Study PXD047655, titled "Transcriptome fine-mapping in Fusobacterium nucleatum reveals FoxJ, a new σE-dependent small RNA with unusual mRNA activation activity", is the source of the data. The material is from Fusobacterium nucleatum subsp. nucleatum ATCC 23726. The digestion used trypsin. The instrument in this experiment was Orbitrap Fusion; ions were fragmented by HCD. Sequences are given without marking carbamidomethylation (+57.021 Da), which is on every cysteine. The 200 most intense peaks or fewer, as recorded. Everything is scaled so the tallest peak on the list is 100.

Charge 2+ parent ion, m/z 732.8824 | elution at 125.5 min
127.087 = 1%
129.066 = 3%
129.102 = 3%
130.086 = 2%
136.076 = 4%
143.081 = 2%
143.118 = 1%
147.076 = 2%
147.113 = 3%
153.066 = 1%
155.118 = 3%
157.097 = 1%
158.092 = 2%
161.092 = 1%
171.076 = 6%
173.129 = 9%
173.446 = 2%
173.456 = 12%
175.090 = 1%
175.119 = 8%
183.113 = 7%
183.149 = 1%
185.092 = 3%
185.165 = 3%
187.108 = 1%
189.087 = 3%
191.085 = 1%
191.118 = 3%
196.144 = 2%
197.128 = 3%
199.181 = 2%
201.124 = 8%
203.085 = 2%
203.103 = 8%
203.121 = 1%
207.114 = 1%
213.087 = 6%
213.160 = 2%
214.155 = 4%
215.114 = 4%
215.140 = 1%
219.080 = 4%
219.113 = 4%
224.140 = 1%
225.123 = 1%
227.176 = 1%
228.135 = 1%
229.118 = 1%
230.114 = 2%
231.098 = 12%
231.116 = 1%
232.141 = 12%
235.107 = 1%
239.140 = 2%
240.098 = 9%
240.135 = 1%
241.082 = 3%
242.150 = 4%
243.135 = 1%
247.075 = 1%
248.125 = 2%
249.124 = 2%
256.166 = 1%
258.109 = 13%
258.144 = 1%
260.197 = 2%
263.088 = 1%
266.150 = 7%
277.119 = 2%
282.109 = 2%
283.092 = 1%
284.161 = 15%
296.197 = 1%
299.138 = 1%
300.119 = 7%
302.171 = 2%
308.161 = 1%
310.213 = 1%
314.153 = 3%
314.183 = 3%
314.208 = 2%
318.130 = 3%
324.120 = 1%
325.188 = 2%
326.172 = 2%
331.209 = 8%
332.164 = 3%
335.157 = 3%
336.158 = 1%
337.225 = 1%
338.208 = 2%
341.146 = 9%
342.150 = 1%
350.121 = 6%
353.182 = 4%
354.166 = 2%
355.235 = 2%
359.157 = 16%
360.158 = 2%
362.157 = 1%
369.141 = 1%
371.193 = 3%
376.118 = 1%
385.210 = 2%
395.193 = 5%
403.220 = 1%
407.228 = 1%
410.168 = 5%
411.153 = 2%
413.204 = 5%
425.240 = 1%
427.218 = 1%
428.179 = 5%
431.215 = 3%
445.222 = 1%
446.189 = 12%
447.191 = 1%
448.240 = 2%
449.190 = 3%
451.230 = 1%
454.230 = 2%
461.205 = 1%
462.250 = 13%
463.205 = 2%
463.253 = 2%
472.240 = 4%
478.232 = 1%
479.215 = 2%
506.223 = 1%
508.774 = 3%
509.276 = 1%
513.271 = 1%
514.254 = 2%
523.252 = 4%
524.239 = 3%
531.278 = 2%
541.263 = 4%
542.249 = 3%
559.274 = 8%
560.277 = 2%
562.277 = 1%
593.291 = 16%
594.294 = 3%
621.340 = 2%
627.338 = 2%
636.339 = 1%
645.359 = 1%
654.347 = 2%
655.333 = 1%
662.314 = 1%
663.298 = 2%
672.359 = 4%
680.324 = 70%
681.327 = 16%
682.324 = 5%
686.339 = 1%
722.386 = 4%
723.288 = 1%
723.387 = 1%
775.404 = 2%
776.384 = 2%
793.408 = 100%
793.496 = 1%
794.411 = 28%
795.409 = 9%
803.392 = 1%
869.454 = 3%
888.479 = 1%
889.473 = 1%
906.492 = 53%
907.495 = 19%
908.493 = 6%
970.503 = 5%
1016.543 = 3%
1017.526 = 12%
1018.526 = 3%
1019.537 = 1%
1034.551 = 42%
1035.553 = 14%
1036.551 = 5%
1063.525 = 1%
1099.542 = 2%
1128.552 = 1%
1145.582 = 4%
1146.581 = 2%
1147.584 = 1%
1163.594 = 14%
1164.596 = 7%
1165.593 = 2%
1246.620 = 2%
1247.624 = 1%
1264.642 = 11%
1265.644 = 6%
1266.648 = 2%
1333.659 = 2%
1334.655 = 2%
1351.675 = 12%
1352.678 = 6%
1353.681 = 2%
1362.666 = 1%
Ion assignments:
m/z 175.119: y1
m/z 232.141: y2
m/z 331.209: y3
m/z 462.250: y4
m/z 593.291: y5
m/z 680.324: y6
m/z 793.408: y7
m/z 906.492: y8
m/z 1034.551: y9
m/z 1163.594: y10
m/z 1264.642: y11
m/z 1351.675: y12
m/z 201.124: b2
m/z 302.171: b3
m/z 431.215: b4
m/z 559.274: b5
m/z 672.359: b6
m/z 158.092: y1-NH3
m/z 215.114: y2-NH3
m/z 314.183: y3-NH3
m/z 445.222: y4-NH3
m/z 662.314: y6-H2O
m/z 663.298: y6-NH3
m/z 775.404: y7-H2O
m/z 776.384: y7-NH3
m/z 888.479: y8-H2O
m/z 889.473: y8-NH3
m/z 1016.543: y9-H2O
m/z 1017.526: y9-NH3
m/z 508.774: y9-H2O²⁺
m/z 1145.582: y10-H2O
m/z 1333.659: y12-H2O
m/z 1334.655: y12-NH3
m/z 183.113: b2-H2O
m/z 284.161: b3-H2O
m/z 413.204: b4-H2O
m/z 541.263: b5-H2O
m/z 542.249: b5-NH3
m/z 654.347: b6-H2O
m/z 655.333: b6-NH3
m/z 173.129: a2
m/z 403.220: a4
m/z 531.278: a5
m/z 129.102: int. VG-CO
m/z 157.097: int. VG
m/z 161.092: int. ST-CO
m/z 171.076: int. ST-H2O
m/z 189.087: int. ST
m/z 191.085: int. SM-CO
m/z 199.181: int. II-CO
m/z 203.103: int. TE-CO
m/z 203.121: int. MV-CO
m/z 213.087: int. TE-H2O
m/z 214.155: int. QI-CO
m/z 219.080: int. SM
m/z 227.176: int. II
m/z 230.114: int. EQ-CO
m/z 231.098: int. TE
m/z 231.116: int. MV
m/z 240.098: int. EQ-H2O
m/z 242.150: int. QI
m/z 258.109: int. EQ
m/z 263.088: int. MM
m/z 296.197: int. IIS-H2O
m/z 300.119: int. STE-H2O
m/z 314.153: int. ISM-H2O
m/z 314.208: int. IIS
m/z 318.130: int. STE
m/z 332.164: int. ISM
m/z 341.146: int. TEQ-H2O
m/z 350.121: int. SMM
m/z 353.182: int. EQI-H2O
m/z 355.235: int. QII
m/z 359.157: int. TEQ
m/z 362.157: int. MMV
m/z 371.193: int. EQI
m/z 446.189: int. STEQ
m/z 449.190: int. SMMV
m/z 463.205: int. ISMM
m/z 472.240: int. TEQI
m/z 342.150: int. TEQ-H2O 13C
m/z 360.158: int. TEQ 13C
m/z 447.191: int. STEQ 13C
m/z 463.253: y4 13C
m/z 509.276: y9-H2O²⁺ 13C
m/z 560.277: b5 13C
m/z 594.294: y5 13C
m/z 681.327: y6 13C
m/z 682.324: y6 13C2
m/z 794.411: y7 13C
m/z 795.409: y7 13C2
m/z 907.495: y8 13C
m/z 908.493: y8 13C2
m/z 1018.526: y9-NH3 13C
m/z 1019.537: y9-NH3 13C2
m/z 1035.553: y9 13C
m/z 1036.551: y9 13C2
m/z 1146.581: y10-H2O 13C
m/z 1147.584: y10-H2O 13C2
m/z 1164.596: y10 13C
m/z 1165.593: y10 13C2
m/z 1265.644: y11 13C
m/z 1266.648: y11 13C2
m/z 1352.678: y12 13C
m/z 1353.681: y12 13C2
Best match: ISTEQIISMMVGR
How sure: 0.99
Runners-up: -
Mods: none
Elemental formula: C61H109N17O20S2
Calculated mass: 1463.7476 Da
Precursor mass error: +1.8 ppm
From protein: Galactose/methyl galactoside import ATP-binding protein MglA (mglA, Q8REE1)
Position in protein: 230-242
Protein's organism: Fusobacterium nucleatum
Precursor neutral mass: 1463.750 Da